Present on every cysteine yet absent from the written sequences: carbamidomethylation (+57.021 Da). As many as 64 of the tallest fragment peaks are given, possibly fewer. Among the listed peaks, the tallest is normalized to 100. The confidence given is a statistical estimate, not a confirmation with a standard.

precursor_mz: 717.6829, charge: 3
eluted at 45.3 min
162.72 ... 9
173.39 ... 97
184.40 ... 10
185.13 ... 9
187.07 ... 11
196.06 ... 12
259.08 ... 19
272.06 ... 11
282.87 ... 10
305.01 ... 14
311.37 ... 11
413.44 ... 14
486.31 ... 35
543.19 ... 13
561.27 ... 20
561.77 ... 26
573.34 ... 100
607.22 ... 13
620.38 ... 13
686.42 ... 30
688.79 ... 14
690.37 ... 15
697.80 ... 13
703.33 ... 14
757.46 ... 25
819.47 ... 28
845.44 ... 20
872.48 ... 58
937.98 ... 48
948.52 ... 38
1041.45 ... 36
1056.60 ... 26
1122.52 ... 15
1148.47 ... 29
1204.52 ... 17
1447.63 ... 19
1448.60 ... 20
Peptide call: EM(ox)GQYFHWALN(deam)ALSTLPR
Confidence: 0.99
Modified residues: oxidation on M2 and deamidation on N11
Formula: C98H143N25O28S
Matched peaks: 573.34 -> y5; 872.48 -> y8; 937.98 -> y16²⁺; 486.31 -> y4; 686.42 -> y6; 1148.47 -> b9-H2O; 1056.60 -> y10; 757.46 -> y7; 845.44 -> y14²⁺; 1448.60 -> b12-NH3; 1447.63 -> b12-H2O; 259.08 -> b2-H2O; 690.37 -> y12²⁺; 688.79 -> b11-H2O²⁺; 697.80 -> b11²⁺; 607.22 -> b5-H2O; 187.07 -> int. N(deam)A

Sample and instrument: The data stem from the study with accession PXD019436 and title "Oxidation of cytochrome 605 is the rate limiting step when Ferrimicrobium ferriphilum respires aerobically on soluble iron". Organism(s): Ferrimicrobium acidiphilum DSM 19497. The sample: run type: fraction series; strain: DSM 19497; material: cells; fraction: basic reverse phase fraction 06. Cleaved with trypsin. Recorded with HCD fragmentation (instrument: Orbitrap Fusion).